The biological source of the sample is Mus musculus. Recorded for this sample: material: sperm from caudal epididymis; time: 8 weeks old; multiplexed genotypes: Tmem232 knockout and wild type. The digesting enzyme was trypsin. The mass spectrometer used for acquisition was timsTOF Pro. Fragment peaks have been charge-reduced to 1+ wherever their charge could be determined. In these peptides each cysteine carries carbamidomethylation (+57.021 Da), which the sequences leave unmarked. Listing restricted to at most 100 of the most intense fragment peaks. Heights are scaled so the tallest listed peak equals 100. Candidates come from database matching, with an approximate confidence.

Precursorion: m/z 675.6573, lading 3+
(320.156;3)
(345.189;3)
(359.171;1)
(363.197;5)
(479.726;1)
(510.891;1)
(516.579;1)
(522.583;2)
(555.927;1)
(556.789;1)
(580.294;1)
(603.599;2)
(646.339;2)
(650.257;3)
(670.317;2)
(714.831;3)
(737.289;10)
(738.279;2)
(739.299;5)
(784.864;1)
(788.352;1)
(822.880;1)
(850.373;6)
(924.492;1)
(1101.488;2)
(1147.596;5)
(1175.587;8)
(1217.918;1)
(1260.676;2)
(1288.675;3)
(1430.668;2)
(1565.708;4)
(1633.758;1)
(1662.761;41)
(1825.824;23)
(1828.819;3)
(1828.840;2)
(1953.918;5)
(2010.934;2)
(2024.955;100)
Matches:
* AKYPHEVVNHLSCDEAR | near certain
Bonds covered: 9 of 16
From protein: Sperm acrosome-associated protein 9 (Spaca9, Q7TPM5)
Position in protein: 115-131
Taxon: Mus musculus
Measured neutral mass: 2023.950 Da
Peak assignments:
* 345.189 = b3-H2O
* 363.197 = b3
* 580.294 = b5-NH3
* 650.257 = y5
* 714.831 = y12^2
* 737.289 = y6
* 822.880 = y14-H2O^2
* 850.373 = y7
* 924.492 = b8
* 1101.488 = y9
* 1147.596 = a10
* 1175.587 = b10
* 1260.676 = a11
* 1288.675 = b11
* 1565.708 = y13
* 1633.758 = b14-NH3
* 1662.761 = y14
* 1825.824 = y15
* 1953.918 = y16
* 2024.955 = precursor